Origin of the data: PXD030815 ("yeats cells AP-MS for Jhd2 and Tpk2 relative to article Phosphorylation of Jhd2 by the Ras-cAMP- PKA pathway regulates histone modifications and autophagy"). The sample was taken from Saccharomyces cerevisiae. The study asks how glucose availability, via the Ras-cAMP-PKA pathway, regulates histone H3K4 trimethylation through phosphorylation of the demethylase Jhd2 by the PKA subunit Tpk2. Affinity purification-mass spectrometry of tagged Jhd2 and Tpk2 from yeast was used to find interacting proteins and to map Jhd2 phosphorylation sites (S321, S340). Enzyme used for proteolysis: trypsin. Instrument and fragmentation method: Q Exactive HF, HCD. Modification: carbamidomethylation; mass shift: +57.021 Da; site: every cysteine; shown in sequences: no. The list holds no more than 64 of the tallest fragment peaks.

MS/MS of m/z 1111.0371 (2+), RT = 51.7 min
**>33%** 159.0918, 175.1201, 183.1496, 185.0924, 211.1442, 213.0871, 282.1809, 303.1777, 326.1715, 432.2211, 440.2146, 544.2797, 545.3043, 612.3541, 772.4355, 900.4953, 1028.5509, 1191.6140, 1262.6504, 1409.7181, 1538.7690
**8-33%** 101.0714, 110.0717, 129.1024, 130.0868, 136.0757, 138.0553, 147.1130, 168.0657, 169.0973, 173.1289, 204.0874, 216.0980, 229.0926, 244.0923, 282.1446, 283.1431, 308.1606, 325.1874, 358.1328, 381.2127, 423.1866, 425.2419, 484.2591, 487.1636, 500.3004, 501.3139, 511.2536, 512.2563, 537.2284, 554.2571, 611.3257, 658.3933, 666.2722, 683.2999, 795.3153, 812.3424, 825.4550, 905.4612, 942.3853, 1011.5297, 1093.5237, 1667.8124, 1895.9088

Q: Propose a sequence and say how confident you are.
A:
* DPINNEEFAYQQNLIEQR (highly likely, 90%)

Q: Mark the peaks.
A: 101.0714 (Q immonium) | 136.0757 (Y immonium) | 175.1201 (y1+) | 183.1496 (int(PI-CO)) | 185.0924 (a2+) | 211.1442 (int(PI)) | 213.0871 (b2+) | 216.0980 (int(NE-CO)) | 229.0926 (int(NN)) | 244.0923 (int(NE)) | 303.1777 (y2+) | 308.1606 (b3-H2O+) | 325.1874 (int(PIN)) | 326.1715 (b3+) | 423.1866 (b4-NH3+) | 432.2211 (y3+) | 440.2146 (b4+) | 537.2284 (b5-NH3+) | 545.3043 (y4+) | 554.2571 (b5+) | 658.3933 (y5+) | 666.2722 (b6-NH3+) | 683.2999 (b6+) | 772.4355 (y6+) | 795.3153 (b7-NH3+) | 812.3424 (b7+) | 900.4953 (y7+) | 942.3853 (b8-NH3+) | 1011.5297 (y8-NH3+) | 1028.5509 (y8+) | 1191.6140 (y9+) | 1262.6504 (y10+) | 1409.7181 (y11+) | 1538.7690 (y12+) | 1667.8124 (y13+)

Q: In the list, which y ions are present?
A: y1, y2, y3, y4, y5, y6, y7, y8, y9, y10, y11, y12 and y13.